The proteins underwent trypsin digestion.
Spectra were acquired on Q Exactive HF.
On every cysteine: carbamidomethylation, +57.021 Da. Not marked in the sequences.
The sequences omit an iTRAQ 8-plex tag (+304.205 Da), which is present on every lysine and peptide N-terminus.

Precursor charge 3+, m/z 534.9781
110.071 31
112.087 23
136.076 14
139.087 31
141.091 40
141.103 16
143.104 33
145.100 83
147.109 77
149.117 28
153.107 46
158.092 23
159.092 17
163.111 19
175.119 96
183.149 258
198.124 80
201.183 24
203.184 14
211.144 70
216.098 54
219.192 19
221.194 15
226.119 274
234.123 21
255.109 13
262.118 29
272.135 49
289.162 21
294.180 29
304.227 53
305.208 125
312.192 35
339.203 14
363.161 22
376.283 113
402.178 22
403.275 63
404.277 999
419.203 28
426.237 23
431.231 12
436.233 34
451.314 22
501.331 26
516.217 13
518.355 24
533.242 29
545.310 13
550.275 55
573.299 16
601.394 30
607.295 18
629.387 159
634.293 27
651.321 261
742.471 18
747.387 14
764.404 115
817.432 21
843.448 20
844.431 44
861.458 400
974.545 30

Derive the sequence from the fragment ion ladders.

The neutral mass of the precursor (m/z 534.9781, 3+) is 1601.912 Da.

y ladder, starting at 19.018 for water plus a proton, read from the C-terminus:
y1 175.119: +156.101 = R
y2 289.162: +114.043 = N
y3 436.233: +147.071 = F
y4 550.275: +114.042 = N
y5 651.321: +101.046 = T
y6 764.404: +113.083 = L/I
y7 861.458: +97.054 = P
y8 974.545: +113.087 = L/I
The whole peptide (MH+) lies 628.37 above the last y ion, matching a stretch that the mass alone does not identify

The b-ion series, read from the N-terminus, with a start of 1.007 (one proton):
b1 404.277: +403.270 = V with the terminal +304.21
b2 501.331: +97.054 = P
b3 629.387: +128.056 = Q
b4 742.471: +113.084 = L/I

Match = VPQLPITNFNR, mass (calc.) = 1601.920 Da. The steps do not tell L from I, so the letters chosen there are not shown by the ladders.

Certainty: confident, 99%
Interpreted peaks: 404.277 [b1+], 861.458 [y7+], 226.119 [internal PQ], 651.321 [y5+], 183.149 [internal LP-CO], 629.387 [b3+], 764.404 [y6+], 376.283 [a1+], 175.119 [y1+], 198.124 [internal PQ-CO], 211.144 [internal LP], 550.275 [y4+], 216.098 [internal TN], 272.135 [y2-NH3+], 844.431 [y7-NH3+], 312.192 [internal PIT], 436.233 [y3+], 974.545 [y8+], 601.394 [a3+], 294.180 [internal PIT-H2O], 262.118 [internal NF], 533.242 [y4-NH3+], 419.203 [y3-NH3+], 634.293 [y5-NH3+], 501.331 [b2+], 426.237 [internal PITN], 112.087 [imm. R-NH3], 158.092 [y1-NH3+], 289.162 [y2+], 234.123 [internal NF-CO], 843.448 [y7-H2O+], 742.471 [b4+], 573.299 [internal PITNF], 339.203 [internal PQL], 747.387 [y6-NH3+], 431.231 [y7++]